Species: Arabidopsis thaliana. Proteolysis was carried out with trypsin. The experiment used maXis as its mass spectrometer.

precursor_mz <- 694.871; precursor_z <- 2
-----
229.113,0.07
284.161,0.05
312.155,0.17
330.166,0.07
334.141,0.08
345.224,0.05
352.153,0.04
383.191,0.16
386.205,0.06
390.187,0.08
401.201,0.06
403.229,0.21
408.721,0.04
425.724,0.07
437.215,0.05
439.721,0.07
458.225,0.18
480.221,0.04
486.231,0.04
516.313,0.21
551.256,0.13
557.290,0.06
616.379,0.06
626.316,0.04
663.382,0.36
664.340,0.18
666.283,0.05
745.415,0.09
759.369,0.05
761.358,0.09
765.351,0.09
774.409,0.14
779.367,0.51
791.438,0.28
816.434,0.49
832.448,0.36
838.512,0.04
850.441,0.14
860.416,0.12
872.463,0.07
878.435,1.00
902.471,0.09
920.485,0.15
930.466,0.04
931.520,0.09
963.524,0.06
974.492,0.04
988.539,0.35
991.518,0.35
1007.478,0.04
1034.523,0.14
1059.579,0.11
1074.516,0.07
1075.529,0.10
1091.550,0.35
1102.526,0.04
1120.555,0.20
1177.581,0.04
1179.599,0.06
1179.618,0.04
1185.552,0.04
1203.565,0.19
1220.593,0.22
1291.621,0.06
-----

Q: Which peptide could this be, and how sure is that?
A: [Acetyl]-SVTAGVSESAIAVR
Est. probability: 99%
Also possible: nothing close

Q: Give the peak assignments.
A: 312.155 [b3-18]; 330.166 [b3]; 345.224 [y3]; 383.191 [b4-18]; 401.201 [b4]; 458.225 [b5]; 557.290 [b6]; 616.379 [y6]; 626.316 [b7-18]; 745.415 [y7]; 832.448 [y8]; 931.520 [y9]; 988.539 [y10]; 1059.579 [y11]